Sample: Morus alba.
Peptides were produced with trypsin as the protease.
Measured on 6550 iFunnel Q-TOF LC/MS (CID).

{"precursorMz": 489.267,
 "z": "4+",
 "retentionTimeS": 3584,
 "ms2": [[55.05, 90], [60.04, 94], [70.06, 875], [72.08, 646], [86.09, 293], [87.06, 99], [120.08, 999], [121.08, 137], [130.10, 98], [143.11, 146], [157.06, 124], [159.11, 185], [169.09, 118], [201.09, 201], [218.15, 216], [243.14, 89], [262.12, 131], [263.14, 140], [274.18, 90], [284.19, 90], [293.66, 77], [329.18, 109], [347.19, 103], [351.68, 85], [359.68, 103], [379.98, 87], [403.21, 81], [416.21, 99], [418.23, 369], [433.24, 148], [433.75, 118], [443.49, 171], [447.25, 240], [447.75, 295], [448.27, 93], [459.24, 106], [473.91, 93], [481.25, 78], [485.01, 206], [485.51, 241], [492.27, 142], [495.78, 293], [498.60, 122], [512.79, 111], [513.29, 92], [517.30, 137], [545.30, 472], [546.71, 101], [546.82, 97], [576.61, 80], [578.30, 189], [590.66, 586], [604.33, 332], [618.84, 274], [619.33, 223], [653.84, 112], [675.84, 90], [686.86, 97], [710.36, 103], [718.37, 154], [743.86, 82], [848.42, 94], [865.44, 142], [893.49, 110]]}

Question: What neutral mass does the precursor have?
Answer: 1953.039 Da, obtained as 4 × (m/z − 1.00728).

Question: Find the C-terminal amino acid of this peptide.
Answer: The residue is lysine (K).

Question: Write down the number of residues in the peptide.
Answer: A total of 19 residues.

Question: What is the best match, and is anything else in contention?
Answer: {"KGGTEHLGLPVFNSVAEAK": "99%"}

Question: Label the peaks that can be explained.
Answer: 60.04: imm S, 70.06: imm P, 72.08: imm V, 86.09: imm L/I, 87.06: imm N, 120.08: imm F, 121.08: imm F M+1, 169.09: b2-NH3, 201.09: internal-AE, 218.15: y2, 243.14: b3, 293.66: y6-H2O²⁺, 329.18: y3-H2O, 347.19: y3, 418.23: y4, 447.25: b9²⁺, 485.01: prec-NH3⁴⁺, 495.78: b10²⁺, 517.30: y5, 545.30: b11²⁺, 604.33: y6, 618.84: b12²⁺, 710.36: b14-H2O²⁺, 718.37: y7, 848.42: y8-NH3, 865.44: y8, 893.49: b9

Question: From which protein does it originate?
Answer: Succinyl-CoA ligase [ADP-forming] subunit alpha-1 (L484_007391, W9QCM0, Morus notabilis), residues 82 to 100.

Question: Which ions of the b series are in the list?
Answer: b3, b9, b10, b11 and b12.